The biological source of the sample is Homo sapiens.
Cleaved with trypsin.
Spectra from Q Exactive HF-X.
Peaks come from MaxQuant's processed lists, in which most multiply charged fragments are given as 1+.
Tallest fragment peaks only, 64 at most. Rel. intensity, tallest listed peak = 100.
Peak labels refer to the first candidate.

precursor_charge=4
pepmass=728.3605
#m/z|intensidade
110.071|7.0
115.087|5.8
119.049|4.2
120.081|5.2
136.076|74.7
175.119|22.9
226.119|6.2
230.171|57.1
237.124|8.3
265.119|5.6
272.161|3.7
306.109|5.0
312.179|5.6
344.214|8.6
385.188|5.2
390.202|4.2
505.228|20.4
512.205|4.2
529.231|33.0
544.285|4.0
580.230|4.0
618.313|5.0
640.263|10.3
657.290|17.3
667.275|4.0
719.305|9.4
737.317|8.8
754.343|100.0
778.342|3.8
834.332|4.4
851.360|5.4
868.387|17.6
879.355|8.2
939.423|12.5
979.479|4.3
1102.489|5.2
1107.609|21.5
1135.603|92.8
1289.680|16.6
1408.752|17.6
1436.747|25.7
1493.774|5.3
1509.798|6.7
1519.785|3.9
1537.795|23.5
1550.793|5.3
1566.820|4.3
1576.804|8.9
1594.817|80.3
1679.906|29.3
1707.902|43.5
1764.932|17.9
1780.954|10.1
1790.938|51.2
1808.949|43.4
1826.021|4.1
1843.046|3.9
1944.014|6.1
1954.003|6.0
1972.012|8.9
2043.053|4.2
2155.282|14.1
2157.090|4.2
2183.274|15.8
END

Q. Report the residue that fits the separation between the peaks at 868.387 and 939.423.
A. A gap of 71.036 fits alanine (A), residue mass 71.037.

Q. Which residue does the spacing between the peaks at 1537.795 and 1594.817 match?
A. The gap is 57.022, which matches glycine (G), residue mass 57.021.

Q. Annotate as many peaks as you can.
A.
110.071 Imm-H
120.081 Imm-F
136.076 Imm-Y
175.119 y1+
226.119 int(PQ)
230.171 whole tag
265.119 y4++
272.161 int(TGL)
312.179 y2+
390.202 b1+
505.228 b2+
512.205 y4-NH3+
529.231 y4+
580.230 int(PQGC[Carbamidomethyl]H)
618.313 b3+
640.263 y5-NH3+
657.290 y5+
737.317 y6-NH3+
754.343 y6+
778.342 b4+
851.360 y7-NH3+
868.387 y7+
939.423 y8+
1102.489 y9+
1107.609 a5+
1135.603 b5+
1289.680 b7+
1408.752 a8+
1436.747 b8+
1509.798 a9+
1519.785 b9-H2O+
1537.795 b9+
1566.820 a10+
1576.804 b10-H2O+
1594.817 b10+
1679.906 a11+
1707.902 b11+
1780.954 a12+
1790.938 b12-H2O+
1808.949 b12+
1944.014 a13+
1954.003 b13-H2O+
1972.012 b13+
2043.053 b14+
2157.090 b15+

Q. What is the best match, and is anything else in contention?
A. [TMT6plex]-C[Carbamidomethyl]DLC[Carbamidomethyl]K[TMT6plex]PGFTGLTYANPQGC[Carbamidomethyl]HR (prob. 0.99)

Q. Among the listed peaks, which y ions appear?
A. y1, y2, y4, y5, y6, y7, y8 and y9.